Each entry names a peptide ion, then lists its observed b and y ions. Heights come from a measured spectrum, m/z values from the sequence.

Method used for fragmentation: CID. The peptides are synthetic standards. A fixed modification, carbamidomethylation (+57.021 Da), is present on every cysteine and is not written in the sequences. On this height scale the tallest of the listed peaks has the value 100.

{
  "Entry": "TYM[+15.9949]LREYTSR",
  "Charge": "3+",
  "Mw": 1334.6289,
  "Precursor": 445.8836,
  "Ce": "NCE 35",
  "mz": [175.12,182.10,262.15,263.63,265.12,328.16,341.17,363.20,406.21,412.15,462.75,487.23,525.24,526.26,536.27,617.80,655.30,681.34,810.38,811.41,973.44],
  "height": [1,1,1,1,11,1,6,5,10,8,22,1,1,3,100,30,4,1,1,1,1],
  "ann": ["y(1)","y(3)^2","y(2)","y(4)^2","b(2)","y(5)^2","b(5)^2","y(3)","y(6)^2","b(3)","y(7)^2","b(7)^2","b(4)","y(4)","y(8)^2","y(9)^2","y(5)","b(5)","b(6)","y(6)","b(7)"]
}

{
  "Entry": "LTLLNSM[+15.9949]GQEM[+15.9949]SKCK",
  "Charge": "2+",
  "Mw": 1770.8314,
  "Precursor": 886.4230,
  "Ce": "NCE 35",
  "mz": [307.14,328.22,435.24,441.31,492.22,522.27,555.35,565.74,609.25,642.38,666.27,669.31,722.82,733.35,779.36,789.42,798.35,846.44,926.41,974.50,983.43,1103.54,1130.46,1217.50,1250.58,1331.54,1337.61,1444.62,1465.70,1557.71,1625.73],
  "height": [26,15,6,17,3,25,12,5,6,18,23,34,40,7,68,10,42,100,8,4,39,10,17,30,10,41,5,7,11,1,3],
  "ann": ["y(2)","b(3)","y(3)","b(4)","y(8)^2","y(4)","b(5)","y(9)^2","y(10)^2","b(6)","y(11)^2","y(5)","y(12)^2","b(13)^2","y(13)^2","b(7)","y(6)","b(8)","y(7)","b(9)","y(8)","b(10)","y(9)","y(10)","b(11)","y(11)","b(12)","y(12)","b(13)","y(13)","b(14)"]
}

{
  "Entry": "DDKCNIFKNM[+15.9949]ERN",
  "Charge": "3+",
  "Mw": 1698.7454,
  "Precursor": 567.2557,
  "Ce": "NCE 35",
  "mz": [180.08,231.06,260.10,283.12,289.16,317.12,340.15,404.19,418.20,447.19,477.73,511.24,519.19,534.27,568.26,591.29,633.23,641.78,671.31,679.28,706.30,735.35,746.31,784.35,792.87,807.38,893.38,954.45,1021.48,1067.53,1181.57,1341.60,1411.60],
  "height": [1,7,1,2,11,1,11,27,15,6,34,15,11,51,1,34,16,5,100,87,9,51,28,9,6,28,27,12,8,1,1,1,1],
  "ann": ["b(3)^2","b(2)","b(4)^2","y(4)^2","y(2)","b(5)^2","y(5)^2","y(6)^2","y(3)","b(7)^2","y(7)^2","b(8)^2","b(4)","y(8)^2","b(9)^2","y(9)^2","b(5)","b(10)^2","y(10)^2","y(5)","b(11)^2","y(11)^2","b(6)","b(12)^2","y(12)^2","y(6)","b(7)","y(7)","b(8)","y(8)","y(9)","y(10)","b(11)"]
}